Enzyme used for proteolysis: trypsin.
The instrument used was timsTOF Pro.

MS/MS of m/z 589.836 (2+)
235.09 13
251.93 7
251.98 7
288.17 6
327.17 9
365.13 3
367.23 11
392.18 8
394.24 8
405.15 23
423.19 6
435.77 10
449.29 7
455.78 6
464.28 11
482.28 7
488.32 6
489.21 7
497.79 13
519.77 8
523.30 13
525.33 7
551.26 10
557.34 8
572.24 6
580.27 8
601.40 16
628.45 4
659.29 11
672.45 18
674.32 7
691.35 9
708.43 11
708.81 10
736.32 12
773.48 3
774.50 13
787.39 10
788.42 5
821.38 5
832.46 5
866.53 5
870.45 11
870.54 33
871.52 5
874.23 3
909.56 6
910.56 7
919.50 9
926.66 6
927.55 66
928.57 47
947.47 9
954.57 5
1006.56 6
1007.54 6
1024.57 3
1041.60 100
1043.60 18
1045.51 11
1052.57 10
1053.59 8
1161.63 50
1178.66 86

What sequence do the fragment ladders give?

The 2+ precursor at m/z 589.836 corresponds to a neutral mass of 1177.657 Da.

y series, read from the C-terminus, beginning at water plus a proton (19.018):
y 488.32: +469.30 = a stretch of undetermined residues
y 601.40: +113.08 = L/I
y 672.45: +71.05 = A
y 773.48: +101.03 = T
y 870.54: +97.06 = P
y 927.55: +57.01 = G
y 1041.60: +114.05 = N
Delta (MH+ - last y): 137.06 = H

Reading, N- to C-terminus: HNGPTAL[469.30] (unresolved stretches are given as masses). Any L could be I.

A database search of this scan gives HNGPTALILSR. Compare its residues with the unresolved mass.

469.30 Da is ILSR, whose residues add up to 469.301.
The whole peptide comes to 1177.657 Da, against 1177.657 measured.

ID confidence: very high, 99%
Fragment matches:
  327.17 int. GPTA
  435.77 y8(2+)
  464.28 y9(2+)
  488.32 y4
  489.21 b5-H2O
  601.40 y5
  672.45 y6
  674.32 b7-NH3
  691.35 b7
  773.48 y7
  787.39 b8-NH3
  870.54 y8
  909.56 y9-H2O
  927.55 y9
  1024.57 y10-NH3
  1041.60 y10
  1178.66 p